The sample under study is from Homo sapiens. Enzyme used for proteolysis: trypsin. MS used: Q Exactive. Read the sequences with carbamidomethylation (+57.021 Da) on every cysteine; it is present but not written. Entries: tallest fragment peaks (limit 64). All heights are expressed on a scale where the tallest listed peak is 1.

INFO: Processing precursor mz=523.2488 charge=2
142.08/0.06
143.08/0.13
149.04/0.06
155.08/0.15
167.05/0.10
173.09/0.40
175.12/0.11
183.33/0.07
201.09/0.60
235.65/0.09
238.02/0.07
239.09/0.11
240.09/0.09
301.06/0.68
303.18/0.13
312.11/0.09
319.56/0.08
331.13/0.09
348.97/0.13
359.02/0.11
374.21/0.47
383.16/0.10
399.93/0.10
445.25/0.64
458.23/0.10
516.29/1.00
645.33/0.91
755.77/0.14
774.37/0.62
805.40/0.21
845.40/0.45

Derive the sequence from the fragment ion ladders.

The precursor at m/z 523.2488 with charge 2+ has a neutral mass of 1044.483 Da.

Starting from water plus a proton (19.018), the y series reads from the C-terminus:
y1 175.12: +156.10 = R
y ion 303.18: +128.06 = perhaps Q, or A + G (order unknown)
y ion 374.21: +71.03 = A
y ion 445.25: +71.04 = A
y ion 516.29: +71.04 = A
y ion 645.33: +129.04 = E
y ion 774.37: +129.04 = E
y ion 845.40: +71.03 = A
Subtracting the last y ion from MH+: 200.09 = perhaps A + E (order unknown)

These steps get as far as <200.09>AEEAAA<128.06>R, leaving the gaps open.

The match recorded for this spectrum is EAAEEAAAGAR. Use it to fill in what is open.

The gap of 200.09 is EA, calculated 200.080.
The gap of 128.06 is GA, calculated 128.059.
Calculated mass 1044.484 Da; observed 1044.483 Da.

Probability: 99%
Assignments: 516.29 = y6+ | 645.33 = y7+ | 445.25 = y5+ | 774.37 = y8+ | 201.09 = b2+ | 374.21 = y4+ | 845.40 = y9+ | 173.09 = a2+ | 303.18 = y3+ | 143.08 = int(AA) | 175.12 = y1+